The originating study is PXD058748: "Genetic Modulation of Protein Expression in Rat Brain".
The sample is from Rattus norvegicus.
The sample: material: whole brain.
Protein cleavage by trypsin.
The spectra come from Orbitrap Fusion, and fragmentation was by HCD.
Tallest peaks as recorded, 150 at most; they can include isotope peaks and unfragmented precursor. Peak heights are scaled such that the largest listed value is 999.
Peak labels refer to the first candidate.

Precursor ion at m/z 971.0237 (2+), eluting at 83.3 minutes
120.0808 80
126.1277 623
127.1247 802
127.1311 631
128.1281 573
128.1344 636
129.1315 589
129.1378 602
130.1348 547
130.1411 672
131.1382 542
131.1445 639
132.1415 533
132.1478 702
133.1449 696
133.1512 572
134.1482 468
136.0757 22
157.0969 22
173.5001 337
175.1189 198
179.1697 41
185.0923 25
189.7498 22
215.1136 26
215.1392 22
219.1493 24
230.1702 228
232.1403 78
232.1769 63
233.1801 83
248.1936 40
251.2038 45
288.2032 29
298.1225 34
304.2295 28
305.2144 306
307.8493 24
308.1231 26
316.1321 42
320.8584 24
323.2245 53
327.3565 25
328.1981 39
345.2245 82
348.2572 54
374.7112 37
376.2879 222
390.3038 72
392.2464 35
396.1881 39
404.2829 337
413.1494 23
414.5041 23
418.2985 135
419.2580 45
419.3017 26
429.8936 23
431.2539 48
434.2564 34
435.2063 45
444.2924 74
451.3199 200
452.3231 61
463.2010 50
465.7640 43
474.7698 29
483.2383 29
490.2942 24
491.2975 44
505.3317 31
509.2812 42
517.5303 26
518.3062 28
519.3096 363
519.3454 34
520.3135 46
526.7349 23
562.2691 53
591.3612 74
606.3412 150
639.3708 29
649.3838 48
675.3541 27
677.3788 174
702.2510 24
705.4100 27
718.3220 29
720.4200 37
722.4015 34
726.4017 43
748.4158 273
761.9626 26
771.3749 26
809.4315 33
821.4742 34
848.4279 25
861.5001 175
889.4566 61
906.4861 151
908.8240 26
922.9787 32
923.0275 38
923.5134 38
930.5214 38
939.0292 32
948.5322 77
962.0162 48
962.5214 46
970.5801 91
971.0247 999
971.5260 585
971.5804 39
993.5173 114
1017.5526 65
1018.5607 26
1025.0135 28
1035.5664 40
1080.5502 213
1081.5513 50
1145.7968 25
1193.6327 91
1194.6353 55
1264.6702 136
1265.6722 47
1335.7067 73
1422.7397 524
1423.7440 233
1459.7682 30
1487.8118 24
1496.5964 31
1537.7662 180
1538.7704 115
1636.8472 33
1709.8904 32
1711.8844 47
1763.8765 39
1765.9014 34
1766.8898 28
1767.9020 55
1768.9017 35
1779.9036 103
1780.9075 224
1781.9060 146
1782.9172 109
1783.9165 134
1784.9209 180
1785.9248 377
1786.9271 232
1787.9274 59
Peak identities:
prec^2: 971.0247
reporter ion: 127.1247
reporter ion: 132.1478
reporter ion: 133.1449
reporter ion: 130.1411
reporter ion: 131.1445
reporter ion: 128.1344
reporter ion: 127.1311
reporter ion: 126.1277
reporter ion: 129.1378
reporter ion: 129.1315
prec^2 isotope: 971.5260
reporter ion: 128.1281
reporter ion: 133.1512
reporter ion: 130.1348
reporter ion: 131.1382
reporter ion: 132.1415
y14: 1422.7397
reporter ion: 134.1482
b2: 519.3096
b1: 404.2829
tag ion: 305.2144
b5: 748.4158
y14 isotope: 1423.7440
a1: 376.2879
y10: 1080.5502
y1: 175.1189
y15: 1537.7662
b6: 861.5001
b4: 677.3788
y8: 906.4861
b3: 606.3412
y12: 1264.6702
y15 isotope: 1538.7704
y9: 993.5173
y11: 1193.6327
y3: 345.2245
imm. F: 120.0808
y2: 232.1403
b7: 948.5322
y4: 444.2924
y5: 591.3612
y13: 1335.7067
b8-H2O: 1017.5526
y8-NH3: 889.4566
y11 isotope: 1194.6353
internal-PSMFV: 562.2691
internal-PSMF: 463.2010
y10 isotope: 1081.5513
a4: 649.3838
prec-H2O^2: 962.0162
y12 isotope: 1265.6722
b2 isotope: 520.3135
prec-H2O^2 isotope: 962.5214
internal-PSM: 316.1321
b8: 1035.5664
y3-NH3: 328.1981
b7-H2O: 930.5214
a5: 720.4200
internal-PSM-H2O: 298.1225
y6: 722.4015
y7: 809.4315
internal-PSMFVL: 675.3541
y2-NH3: 215.1136
b8-H2O isotope: 1018.5607
internal-SP: 185.0923
internal-SP-CO: 157.0969
Candidate: [TMTpro]-VDSAALSSPSMFVLGR (confidence 99%)
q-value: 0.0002 | Protein match: Nuclear pore complex protein Nup153 (Nup153, P49791) | Order not fixed by the main ion series: none